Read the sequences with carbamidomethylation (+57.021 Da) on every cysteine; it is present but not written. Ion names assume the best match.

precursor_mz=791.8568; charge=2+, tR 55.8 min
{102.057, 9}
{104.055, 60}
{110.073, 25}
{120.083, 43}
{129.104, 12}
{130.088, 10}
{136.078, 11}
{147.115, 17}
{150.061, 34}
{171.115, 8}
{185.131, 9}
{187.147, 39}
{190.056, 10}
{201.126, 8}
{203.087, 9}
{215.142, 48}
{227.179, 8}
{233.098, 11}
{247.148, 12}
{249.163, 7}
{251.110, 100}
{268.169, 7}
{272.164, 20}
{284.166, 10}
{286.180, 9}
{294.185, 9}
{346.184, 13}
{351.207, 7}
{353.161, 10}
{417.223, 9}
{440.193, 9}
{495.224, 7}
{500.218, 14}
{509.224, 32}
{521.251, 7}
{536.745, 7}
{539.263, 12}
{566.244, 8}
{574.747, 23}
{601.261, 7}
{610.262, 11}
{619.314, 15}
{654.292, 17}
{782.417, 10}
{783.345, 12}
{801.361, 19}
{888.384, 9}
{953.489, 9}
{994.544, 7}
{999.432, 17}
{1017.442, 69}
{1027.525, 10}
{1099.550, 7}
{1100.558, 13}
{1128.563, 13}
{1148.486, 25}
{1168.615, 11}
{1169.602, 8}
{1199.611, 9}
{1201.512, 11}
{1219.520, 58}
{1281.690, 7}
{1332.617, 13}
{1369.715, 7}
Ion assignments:
y_2	251.11
b_10	1017.44
M immonium	104.06
b_12	1219.52
internal-LT	215.14
F immonium	120.08
internal-LT-CO	187.15
y_1	150.06
b_10 2+	509.22
b_11	1148.49
H immonium	110.07
b_11 2+	574.75
b_8	801.36
b_7	654.29
b_10-H2O	999.43
b_10-H2O 2+	500.22
y_3-H2O	346.18
b_13	1332.62
b_6	539.26
precursor-NH3 2+	783.35
y_2-H2O	233.10
b_12 2+	610.26
b_12-H2O	1201.51
b_4	353.16
b_5	440.19
b_9	888.38
E immonium	102.06
internal-ALT	286.18
y_4-H2O	417.22
internal-AL	185.13
internal-MA	203.09
b_12-H2O 2+	601.26
internal-ALT-H2O	268.17
b_6-H2O	521.25
Best match: SAGHSVDFSEMALTM
Probability: 99%
Mods: none
Chemical formula: C66H103N17O24S2
Mass error: +11.8 ppm
Share of listed intensity explained: 73%
Observed mass: 1581.699 Da
Cleavage: one end was not made by the enzyme
Order not shown by the fragments: S1-H4

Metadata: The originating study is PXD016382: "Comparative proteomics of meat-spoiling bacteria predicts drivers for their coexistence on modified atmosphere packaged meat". The sample: material: bacterial cells; medium: meat simulation medium; time: exponential growth phase. The digesting enzyme was trypsin. MS instrument: Q Exactive HF-X | fragmentation: HCD.